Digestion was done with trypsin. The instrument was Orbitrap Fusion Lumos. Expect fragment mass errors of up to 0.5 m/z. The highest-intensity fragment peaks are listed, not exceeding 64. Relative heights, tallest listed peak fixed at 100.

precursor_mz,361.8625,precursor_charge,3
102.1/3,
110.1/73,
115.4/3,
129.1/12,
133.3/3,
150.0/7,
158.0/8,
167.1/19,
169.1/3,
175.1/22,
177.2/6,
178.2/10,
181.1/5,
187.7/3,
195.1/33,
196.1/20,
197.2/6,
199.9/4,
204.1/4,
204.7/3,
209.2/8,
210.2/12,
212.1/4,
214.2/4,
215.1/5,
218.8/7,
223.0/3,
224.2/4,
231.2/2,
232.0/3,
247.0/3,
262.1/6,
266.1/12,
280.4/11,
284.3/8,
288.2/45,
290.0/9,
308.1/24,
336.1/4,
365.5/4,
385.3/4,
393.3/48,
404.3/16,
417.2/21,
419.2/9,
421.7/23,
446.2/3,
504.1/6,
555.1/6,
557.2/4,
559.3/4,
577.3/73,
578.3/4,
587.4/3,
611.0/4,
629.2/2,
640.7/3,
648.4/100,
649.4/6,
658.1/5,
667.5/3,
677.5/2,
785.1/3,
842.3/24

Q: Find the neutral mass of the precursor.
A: It is 1082.566 Da, since (m/z − 1.00728) × 3 gives that value.

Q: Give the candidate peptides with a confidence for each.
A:
1. KIGHAC(+57.02)ELR: near certain, 99%

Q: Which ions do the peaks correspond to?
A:
immonium H	110.1
y1-17	158.0
y1	175.1
a2	214.2
b4^2	218.8
b2-18	224.2
b7^3	266.1
y2	288.2
y6^2	393.3
y3	417.2
b4-17	419.2
y7^2	421.7
y4	577.3
y4 M+1	578.3
y5	648.4
y5 M+1	649.4
y7	842.3

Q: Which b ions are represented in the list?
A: b4 and b7.

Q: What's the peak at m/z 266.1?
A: Peak at m/z 266.1, assigned b7^3: the first 7 residues (KIGHACE), charge 3+.